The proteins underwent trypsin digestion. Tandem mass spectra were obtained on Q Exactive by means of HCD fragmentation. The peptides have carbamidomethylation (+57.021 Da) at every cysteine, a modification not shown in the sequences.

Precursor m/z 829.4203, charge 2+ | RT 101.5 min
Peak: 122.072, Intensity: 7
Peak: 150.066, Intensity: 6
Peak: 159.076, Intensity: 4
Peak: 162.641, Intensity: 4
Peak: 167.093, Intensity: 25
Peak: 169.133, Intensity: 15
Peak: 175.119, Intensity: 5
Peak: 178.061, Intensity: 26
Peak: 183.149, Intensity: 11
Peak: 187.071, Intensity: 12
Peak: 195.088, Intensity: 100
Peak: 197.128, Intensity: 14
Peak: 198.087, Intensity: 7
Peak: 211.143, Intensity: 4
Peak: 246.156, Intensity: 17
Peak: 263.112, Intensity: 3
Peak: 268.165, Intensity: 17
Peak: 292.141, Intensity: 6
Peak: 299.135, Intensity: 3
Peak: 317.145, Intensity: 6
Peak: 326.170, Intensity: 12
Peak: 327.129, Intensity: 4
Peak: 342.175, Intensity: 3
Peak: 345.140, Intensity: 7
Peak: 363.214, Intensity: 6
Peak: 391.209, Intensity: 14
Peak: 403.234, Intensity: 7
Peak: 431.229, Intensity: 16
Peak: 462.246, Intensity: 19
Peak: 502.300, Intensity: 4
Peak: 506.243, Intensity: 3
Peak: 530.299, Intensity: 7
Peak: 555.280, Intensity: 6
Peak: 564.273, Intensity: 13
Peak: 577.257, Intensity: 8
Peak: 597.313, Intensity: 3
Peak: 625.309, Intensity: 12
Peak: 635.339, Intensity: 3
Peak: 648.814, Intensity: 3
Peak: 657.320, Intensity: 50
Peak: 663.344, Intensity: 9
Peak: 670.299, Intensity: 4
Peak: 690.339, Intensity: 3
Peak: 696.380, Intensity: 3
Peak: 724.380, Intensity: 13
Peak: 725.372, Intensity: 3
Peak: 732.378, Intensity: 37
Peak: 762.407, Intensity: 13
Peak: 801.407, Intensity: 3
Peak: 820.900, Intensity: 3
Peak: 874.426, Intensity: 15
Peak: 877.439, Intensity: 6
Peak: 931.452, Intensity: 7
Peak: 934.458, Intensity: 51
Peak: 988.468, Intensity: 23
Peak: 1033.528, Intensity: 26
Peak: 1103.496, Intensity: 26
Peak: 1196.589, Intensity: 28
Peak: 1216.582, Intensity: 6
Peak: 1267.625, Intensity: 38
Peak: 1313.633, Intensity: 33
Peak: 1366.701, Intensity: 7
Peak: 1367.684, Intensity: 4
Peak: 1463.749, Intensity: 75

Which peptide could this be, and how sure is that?
- GHPVAYVGDVVGTGSSR - 99%

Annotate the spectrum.
159.076 = internal-GT; 167.093 = a2; 169.133 = internal-PV-CO; 175.119 = y1; 195.088 = b2; 197.128 = internal-PV; 268.165 = internal-PVA; 292.141 = b3; 363.214 = a4; 391.209 = b4; 431.229 = internal-PVAY; 462.246 = b5; 530.299 = internal-PVAYV; 564.273 = y6; 597.313 = a6; 625.309 = b6; 663.344 = y7; 696.380 = a7; 724.380 = b7; 732.378 = y15^2; 762.407 = y8; 820.900 = precursor-NH3^2; 877.439 = y9; 934.458 = y10; 1033.528 = y11; 1196.589 = y12; 1267.625 = y13; 1366.701 = y14; 1463.749 = y15